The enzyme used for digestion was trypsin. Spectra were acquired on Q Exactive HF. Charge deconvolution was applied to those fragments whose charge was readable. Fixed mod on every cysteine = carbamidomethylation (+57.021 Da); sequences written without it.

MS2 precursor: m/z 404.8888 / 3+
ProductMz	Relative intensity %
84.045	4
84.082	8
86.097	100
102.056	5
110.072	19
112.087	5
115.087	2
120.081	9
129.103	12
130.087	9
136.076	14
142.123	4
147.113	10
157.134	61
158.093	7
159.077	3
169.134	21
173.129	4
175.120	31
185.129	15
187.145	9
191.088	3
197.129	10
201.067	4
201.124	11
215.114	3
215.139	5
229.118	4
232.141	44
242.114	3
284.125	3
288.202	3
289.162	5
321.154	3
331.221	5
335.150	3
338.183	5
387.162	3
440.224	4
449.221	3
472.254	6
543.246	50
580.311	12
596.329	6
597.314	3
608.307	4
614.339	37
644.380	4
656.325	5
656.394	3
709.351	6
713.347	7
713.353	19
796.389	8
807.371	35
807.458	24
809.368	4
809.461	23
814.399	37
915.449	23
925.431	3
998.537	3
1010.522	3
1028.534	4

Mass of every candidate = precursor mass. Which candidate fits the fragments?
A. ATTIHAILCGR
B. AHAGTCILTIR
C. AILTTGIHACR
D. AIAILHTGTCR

It is C, AILTTGIHACR. Matched b and y ions per candidate: 2 for A, 2 for B, 9 for C and 4 for D.

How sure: 99%
Matched peaks: 175.12 y1; 335.15 y2; 543.25 y4; 656.33 y5; 713.35 y6; 814.40 y7; 915.45 y8; 1028.53 y9; 185.13 b2; 158.09 y1-NH3; 796.39 y7-H2O; 449.22 y8-H2O^2; 1010.52 y9-H2O; 157.13 a2; 159.08 internal TG; 187.15 internal LT-CO; 197.13 internal LT-H2O; 215.14 internal LT; 86.10 immonium L/I; 110.07 immonium H; 112.09 immonium R-NH3